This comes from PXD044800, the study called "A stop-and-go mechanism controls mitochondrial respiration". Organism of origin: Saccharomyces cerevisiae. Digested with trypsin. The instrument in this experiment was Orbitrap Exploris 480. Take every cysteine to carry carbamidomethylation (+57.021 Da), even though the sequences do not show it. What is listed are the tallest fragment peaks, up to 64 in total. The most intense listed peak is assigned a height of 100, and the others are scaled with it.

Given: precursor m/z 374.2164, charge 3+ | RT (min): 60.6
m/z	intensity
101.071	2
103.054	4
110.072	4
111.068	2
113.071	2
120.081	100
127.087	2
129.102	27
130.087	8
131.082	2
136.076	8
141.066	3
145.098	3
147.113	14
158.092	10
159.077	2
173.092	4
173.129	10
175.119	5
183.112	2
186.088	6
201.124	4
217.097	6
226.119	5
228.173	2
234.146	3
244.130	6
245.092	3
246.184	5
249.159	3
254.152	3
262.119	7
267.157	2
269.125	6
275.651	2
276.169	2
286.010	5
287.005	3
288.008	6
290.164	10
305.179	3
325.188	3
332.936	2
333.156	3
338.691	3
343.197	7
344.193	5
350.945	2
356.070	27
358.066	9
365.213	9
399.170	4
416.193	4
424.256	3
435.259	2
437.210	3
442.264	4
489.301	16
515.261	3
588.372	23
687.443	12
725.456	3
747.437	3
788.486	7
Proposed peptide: FNATVVDKVK
Match confidence: 99%
Formula: C51H85N13O15
Precursor mass error: -1.3 ppm
Matched intensity: 62%
Cleavages seen: 7 of 9
Source protein: Cysteine--tRNA ligase (YNL247W, P53852)
Organism: Saccharomyces cerevisiae
Precursor neutral mass: 1119.627 Da
Order not fixed by the main ion series: F1-N2, D7-K8
What each peak is:
ion	m/z
Imm-F	120.081
y1-H2O	129.102
y5	588.372
y4	489.301
y1	147.113
y6	687.443
NA-CO internal	158.092
TV-CO internal	173.129
y1-NH3	130.087
b2	262.119
VDK internal	343.197
y7	788.486
NA internal	186.088
DK internal	244.130
y2	246.184
AT internal	173.092
b4-H2O	416.193
VVDK internal	442.264
TV internal	201.124
b2-NH3	245.092
b5-H2O	515.261
b3	333.156
AT-CO internal	145.098
y2-H2O	228.173
TV-H2O internal	183.112